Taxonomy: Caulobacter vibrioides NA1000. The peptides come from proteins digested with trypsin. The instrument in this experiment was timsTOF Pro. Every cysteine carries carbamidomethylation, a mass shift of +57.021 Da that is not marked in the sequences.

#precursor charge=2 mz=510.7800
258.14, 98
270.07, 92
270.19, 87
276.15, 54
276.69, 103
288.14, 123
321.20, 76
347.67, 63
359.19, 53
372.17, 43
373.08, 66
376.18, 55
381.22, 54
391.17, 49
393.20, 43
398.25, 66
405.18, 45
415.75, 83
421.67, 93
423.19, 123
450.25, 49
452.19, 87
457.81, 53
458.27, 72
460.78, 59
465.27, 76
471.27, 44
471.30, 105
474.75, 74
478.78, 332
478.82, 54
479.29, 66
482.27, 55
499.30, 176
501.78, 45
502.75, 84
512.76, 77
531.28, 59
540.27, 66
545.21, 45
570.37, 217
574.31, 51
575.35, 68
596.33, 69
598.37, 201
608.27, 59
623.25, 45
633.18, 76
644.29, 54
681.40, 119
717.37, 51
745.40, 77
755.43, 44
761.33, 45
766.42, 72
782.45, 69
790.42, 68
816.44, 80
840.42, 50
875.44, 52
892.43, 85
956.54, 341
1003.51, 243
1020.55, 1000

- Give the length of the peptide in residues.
  A total of 8 residues.

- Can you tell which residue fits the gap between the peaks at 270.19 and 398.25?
  The gap amounts to 128.06; the matching residue is glutamine (Q) at residue mass 128.06.

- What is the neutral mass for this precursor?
  The expression (m/z − 1.00728) × 2 evaluates to 1019.545 Da.

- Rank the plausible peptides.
  RLQTVM[Oxidation]EK (0.99)

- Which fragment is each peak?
  1020.55 -> prec | 478.78 -> prec-CH4SO 2+ | 570.37 -> a5 | 598.37 -> b5 | 499.30 -> b4 | 423.19 -> y3 | 258.14 -> y2-H2O | 270.19 -> b2 | 745.40 -> b6 | 398.25 -> b3 | 376.18 -> y6 2+ | 482.27 -> b4-NH3 | 276.15 -> y2 | 381.22 -> b3-NH3 | 405.18 -> y3-H2O

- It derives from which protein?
  ATP-dependent protease ATPase subunit HslU (hslU, B8GW06), residues 381 to 388.